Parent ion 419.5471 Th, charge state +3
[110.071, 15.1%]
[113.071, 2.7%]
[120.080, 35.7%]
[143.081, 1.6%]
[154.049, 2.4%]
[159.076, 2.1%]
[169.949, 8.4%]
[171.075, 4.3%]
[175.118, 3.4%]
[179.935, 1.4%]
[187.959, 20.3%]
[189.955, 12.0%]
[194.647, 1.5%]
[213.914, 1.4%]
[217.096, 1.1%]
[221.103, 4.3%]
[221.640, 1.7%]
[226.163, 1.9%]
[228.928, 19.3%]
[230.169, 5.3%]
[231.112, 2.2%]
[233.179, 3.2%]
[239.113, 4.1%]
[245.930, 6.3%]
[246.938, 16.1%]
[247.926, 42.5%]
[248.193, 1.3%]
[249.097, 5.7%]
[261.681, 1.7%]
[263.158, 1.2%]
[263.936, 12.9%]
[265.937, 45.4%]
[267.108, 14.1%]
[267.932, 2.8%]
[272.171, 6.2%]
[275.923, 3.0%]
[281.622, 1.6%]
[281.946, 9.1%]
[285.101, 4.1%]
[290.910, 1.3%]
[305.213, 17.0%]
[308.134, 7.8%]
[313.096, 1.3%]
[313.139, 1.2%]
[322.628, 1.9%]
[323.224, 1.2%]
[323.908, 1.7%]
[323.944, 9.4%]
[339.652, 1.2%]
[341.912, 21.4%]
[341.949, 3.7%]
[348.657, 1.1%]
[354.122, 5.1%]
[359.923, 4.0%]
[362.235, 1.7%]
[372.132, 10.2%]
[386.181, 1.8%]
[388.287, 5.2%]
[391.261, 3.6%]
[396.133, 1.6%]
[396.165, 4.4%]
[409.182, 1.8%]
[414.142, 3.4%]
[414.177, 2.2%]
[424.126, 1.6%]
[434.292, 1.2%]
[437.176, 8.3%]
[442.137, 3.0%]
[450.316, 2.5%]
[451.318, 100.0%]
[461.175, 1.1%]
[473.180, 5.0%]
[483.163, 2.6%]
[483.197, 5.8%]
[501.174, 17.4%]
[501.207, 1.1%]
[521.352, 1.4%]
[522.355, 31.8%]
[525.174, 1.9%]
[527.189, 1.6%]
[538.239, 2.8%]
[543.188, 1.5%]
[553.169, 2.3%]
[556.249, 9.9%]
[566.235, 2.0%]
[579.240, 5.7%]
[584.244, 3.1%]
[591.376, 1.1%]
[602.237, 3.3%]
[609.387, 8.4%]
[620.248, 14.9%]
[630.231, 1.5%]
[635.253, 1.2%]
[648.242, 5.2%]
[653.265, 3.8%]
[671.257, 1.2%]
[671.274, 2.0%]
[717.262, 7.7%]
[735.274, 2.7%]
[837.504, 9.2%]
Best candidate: SM[Oxidation]HEFSAK[TMTpro] (confidence 80%); else SMH[Oxidation]EFSAK[TMTpro] (confidence 15%)
The site of the modification is ambiguous.
Observed mass: 1255.619 Da
Assigned peaks (top candidate):
m/z 110.071: Imm-H
m/z 120.080: Imm-F
m/z 171.075: b2-CH4SO
m/z 226.163: y1++
m/z 261.681: y2++
m/z 305.213: whole tag
m/z 308.134: b3-CH4SO
m/z 354.122: b3-H2O
m/z 372.132: b3
m/z 396.133: M[Oxidation]HE-H2O internal
m/z 396.165: HEF-H2O internal
m/z 414.142: M[Oxidation]HE internal
m/z 414.177: HEF internal
m/z 434.292: y1-NH3
m/z 437.176: b4-CH4SO
m/z 451.318: y1
m/z 473.180: a4
m/z 483.163: b4-H2O
m/z 501.174: b4
m/z 501.207: HEFS internal
m/z 522.355: y2
m/z 584.244: b5-CH4SO
m/z 591.376: y3-H2O
m/z 609.387: y3
m/z 620.248: a5
m/z 630.231: b5-H2O
m/z 648.242: b5
m/z 671.274: b6-CH4SO
m/z 717.262: b6-H2O
m/z 735.274: b6

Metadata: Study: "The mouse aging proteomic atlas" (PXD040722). Species sampled: Mus musculus. Experimental condition: strain: C57BL/6J; genotype: wild type; mixed in run: ages 6, 15, 24 and 30 months. Digest: trypsin. Acquisition instrument: Orbitrap Fusion Lumos.